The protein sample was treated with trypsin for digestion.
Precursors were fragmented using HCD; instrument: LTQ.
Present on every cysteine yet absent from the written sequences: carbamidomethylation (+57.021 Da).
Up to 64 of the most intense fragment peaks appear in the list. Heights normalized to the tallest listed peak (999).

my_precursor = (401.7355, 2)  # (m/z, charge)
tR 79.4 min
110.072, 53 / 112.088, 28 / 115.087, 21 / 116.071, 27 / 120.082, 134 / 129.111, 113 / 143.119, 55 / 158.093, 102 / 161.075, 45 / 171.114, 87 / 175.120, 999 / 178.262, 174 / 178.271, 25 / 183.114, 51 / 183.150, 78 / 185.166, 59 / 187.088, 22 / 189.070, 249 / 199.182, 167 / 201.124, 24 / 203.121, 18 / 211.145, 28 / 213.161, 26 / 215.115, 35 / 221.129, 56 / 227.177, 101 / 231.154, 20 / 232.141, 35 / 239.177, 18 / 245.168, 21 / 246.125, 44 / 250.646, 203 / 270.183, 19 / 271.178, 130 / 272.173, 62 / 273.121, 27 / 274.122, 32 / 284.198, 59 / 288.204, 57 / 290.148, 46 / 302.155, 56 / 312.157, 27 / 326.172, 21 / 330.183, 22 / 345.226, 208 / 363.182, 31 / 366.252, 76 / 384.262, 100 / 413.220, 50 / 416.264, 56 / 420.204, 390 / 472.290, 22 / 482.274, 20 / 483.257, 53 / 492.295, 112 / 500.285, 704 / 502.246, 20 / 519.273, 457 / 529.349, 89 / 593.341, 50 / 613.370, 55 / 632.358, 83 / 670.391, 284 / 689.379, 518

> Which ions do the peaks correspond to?
y1+ (175.120), y7+ (689.379), y5+ (519.273), y4+ (420.204), GM internal (189.070), y1-NH3+ (158.093), b2+ (171.114), y6+ (632.358), IV-CO internal (185.166), b3+ (284.198), a2+ (143.119), GM-CO internal (161.075), y2-NH3+ (215.115), y2+ (232.141), y3+ (363.182), immonium R-NH3 (112.088), IV internal (213.161), y5-NH3+ (502.246), GIV internal (270.183)

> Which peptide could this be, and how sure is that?
IGIVGMGR (almost certain)

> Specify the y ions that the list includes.
y1, y2, y3, y4, y5, y6 and y7.

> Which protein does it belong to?
Probable D-2-hydroxyacid dehydrogenase protein (RHE_CH00138, Q2KDX3), residues 156 to 163.